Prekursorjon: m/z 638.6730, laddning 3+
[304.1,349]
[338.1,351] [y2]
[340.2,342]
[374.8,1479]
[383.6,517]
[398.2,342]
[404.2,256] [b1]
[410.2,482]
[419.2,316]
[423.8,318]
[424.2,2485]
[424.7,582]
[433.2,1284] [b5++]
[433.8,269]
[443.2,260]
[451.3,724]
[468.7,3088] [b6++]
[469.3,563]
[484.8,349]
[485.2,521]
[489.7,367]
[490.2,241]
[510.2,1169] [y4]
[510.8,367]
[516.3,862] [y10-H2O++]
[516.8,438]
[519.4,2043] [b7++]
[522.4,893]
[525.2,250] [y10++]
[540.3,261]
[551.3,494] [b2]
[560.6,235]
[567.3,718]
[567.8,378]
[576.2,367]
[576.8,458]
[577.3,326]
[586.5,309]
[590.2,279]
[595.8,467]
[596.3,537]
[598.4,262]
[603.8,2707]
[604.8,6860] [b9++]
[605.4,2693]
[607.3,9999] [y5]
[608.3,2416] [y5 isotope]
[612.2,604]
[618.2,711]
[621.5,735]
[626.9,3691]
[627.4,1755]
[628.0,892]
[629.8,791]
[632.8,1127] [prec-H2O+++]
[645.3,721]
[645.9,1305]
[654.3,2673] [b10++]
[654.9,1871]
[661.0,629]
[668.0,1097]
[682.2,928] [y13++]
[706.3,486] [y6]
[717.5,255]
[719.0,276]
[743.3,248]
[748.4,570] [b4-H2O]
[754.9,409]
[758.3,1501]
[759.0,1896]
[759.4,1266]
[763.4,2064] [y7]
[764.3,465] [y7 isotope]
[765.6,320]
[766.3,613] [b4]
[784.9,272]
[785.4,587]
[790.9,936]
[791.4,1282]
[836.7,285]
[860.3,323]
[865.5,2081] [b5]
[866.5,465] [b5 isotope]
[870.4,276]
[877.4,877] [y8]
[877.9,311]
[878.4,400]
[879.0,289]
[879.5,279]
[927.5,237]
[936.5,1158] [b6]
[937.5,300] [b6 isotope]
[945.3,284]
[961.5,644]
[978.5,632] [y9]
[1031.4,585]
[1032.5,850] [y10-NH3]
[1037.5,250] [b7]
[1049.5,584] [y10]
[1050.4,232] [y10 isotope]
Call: [TMTpro]-VM[Oxidation]QSVATNGVPATYR (0.99)
Mods: a TMTpro tag on the N-terminus and oxidation on M2
Formula: C76[13C]7H137N21[15N]2O26S
Theoretical neutral mass: 1913.0001 Da
Precursor mass error: -1.5 ppm
Intensity explained: 48%
Cleavages seen: 11 of 14
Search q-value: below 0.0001
Order taken from the database: Q3-S4, A12-T13, Y14-R15

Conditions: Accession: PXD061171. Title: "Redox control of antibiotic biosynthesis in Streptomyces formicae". The sample was taken from Streptomyces formicae. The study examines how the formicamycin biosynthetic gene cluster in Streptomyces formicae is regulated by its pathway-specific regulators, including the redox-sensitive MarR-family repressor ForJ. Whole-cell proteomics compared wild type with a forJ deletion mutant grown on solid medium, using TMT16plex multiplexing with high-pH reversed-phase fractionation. Experimental condition: material: whole-cell biomass; medium: SFM agar; time: 5 days growth. Proteins were digested with trypsin. Spectra were recorded on Orbitrap Eclipse using CID fragmentation. Fragments were measured at unit resolution, so match them within 0.5 m/z.